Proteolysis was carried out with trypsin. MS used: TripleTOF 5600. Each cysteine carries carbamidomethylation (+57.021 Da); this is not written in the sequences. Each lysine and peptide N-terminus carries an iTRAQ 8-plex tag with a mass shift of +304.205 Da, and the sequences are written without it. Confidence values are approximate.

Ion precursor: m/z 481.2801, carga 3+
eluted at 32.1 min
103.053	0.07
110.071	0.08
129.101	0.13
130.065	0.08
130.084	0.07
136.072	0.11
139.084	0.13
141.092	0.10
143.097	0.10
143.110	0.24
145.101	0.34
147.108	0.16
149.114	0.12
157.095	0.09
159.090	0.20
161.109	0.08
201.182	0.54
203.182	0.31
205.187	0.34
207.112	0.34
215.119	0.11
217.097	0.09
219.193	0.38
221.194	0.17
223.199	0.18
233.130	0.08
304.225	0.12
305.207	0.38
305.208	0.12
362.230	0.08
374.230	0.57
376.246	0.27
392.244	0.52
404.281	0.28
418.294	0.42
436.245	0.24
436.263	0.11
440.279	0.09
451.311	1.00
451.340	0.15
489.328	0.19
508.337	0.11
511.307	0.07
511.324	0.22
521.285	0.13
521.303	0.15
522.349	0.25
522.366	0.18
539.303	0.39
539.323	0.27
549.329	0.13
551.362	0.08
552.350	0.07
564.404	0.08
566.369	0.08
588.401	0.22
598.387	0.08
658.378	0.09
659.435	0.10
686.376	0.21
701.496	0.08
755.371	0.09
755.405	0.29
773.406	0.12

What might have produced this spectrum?
SFFSFAK (confidence 0.99)

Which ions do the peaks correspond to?
451.311 is y1; 392.244 is b1; 539.303 is b2; 755.405 is b4-18; 522.349 is y2; 511.324 is a2; 686.376 is b3; 521.303 is b2-18; 773.406 is b4; 305.208 is cleaved tag; 658.378 is a3

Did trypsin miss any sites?
No site was missed.

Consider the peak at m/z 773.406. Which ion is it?
The ion at m/z 773.406 is b4, corresponding to the first 4 residues (SFFS), charge 1+.

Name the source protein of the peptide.
Enoyl reductase (ER) domain-containing protein (VAT1L, A0ABI7WPC5), residues 311 to 317.